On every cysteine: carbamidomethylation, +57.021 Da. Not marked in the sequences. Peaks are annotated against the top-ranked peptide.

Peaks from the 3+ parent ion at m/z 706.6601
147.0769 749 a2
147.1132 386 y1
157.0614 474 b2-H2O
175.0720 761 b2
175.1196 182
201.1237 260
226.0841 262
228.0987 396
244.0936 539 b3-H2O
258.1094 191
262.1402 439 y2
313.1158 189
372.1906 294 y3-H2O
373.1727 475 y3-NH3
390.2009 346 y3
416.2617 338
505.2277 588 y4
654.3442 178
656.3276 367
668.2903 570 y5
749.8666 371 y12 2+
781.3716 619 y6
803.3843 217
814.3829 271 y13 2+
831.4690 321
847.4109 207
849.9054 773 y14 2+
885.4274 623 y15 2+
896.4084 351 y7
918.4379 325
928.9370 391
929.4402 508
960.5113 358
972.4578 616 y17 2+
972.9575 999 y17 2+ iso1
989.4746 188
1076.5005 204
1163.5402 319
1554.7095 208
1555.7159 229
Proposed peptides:
1. SSSSAAEIRDAFDLYDQDK | almost certain, 99%
Mods: none; Molecular formula: C89H136N24O36; Precursor mass error: +1.7 ppm; Intensity explained: 64%; From protein: Probable calcium-binding protein CML27 (CML27, Q9LE22); Position in protein: 86-104; Measured neutral mass: 2116.958 Da; Order not shown by the fragments: I8-F12

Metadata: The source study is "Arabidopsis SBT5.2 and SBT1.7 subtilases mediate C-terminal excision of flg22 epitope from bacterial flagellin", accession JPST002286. Sample details: organism: Arabidopsis thaliana; strain: Columbia; material: submerged culture medium; genotype: wild type; medium: B5 liquid medium with 1% sucrose; extract: Lys-C/trypsin digest. Proteins were subjected to digestion with trypsin. The fragmentation method was HCD, and the measurements were made on Q Exactive.